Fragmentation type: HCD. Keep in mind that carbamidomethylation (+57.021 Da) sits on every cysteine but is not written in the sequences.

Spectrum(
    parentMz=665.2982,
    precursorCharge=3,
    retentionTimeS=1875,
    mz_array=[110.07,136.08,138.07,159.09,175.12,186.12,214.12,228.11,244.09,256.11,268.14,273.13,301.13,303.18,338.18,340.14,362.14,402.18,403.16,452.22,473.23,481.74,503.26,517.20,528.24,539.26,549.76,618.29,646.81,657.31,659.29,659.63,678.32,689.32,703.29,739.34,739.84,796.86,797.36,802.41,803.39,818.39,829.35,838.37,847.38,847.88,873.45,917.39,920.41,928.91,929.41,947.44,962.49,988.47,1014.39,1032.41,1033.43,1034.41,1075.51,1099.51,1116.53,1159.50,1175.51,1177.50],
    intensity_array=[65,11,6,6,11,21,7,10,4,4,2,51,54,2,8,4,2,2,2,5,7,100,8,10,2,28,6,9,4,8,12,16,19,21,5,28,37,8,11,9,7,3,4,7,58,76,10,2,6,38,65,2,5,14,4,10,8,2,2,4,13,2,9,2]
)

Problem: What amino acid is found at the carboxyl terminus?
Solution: R = arginine.

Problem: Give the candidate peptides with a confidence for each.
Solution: HYTDWVDDQRPENYR (99%)

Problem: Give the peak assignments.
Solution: 110.07 immonium H; 136.08 immonium Y; 159.09 immonium W; 175.12 y1; 244.09 internal DQ; 273.13 a2; 301.13 b2; 338.18 y2; 402.18 b3; 403.16 internal TDW; 452.22 y3; 473.23 y7-NH3 2+; 481.74 y7 2+; 517.20 b4; 539.26 y8 2+; 659.29 precursor-H2O 3+; 659.63 precursor-NH3 3+; 678.32 y5; 703.29 b5; 739.34 y11 2+; 739.84 y11 2+ isotope; 796.86 y12 2+; 797.36 y12 2+ isotope; 838.37 y13-H2O 2+; 847.38 y13 2+; 847.88 y13 2+ isotope; 917.39 b7; 928.91 y14 2+; 929.41 y14 2+ isotope; 962.49 y7; 1014.39 b8-H2O; 1032.41 b8; 1175.51 y9-NH3

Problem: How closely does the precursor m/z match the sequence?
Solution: We calculate m/z 665.2978, so the error is +0.7 ppm.

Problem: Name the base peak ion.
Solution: Ion: y7 2+. m/z: 481.74. Corresponds to the last 7 residues (QRPENYR), charge 2+.

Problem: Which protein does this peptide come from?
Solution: Cholinesterase (BCHE, P06276), residues 400 to 414.

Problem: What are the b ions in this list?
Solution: b2, b3, b4, b5, b7 and b8.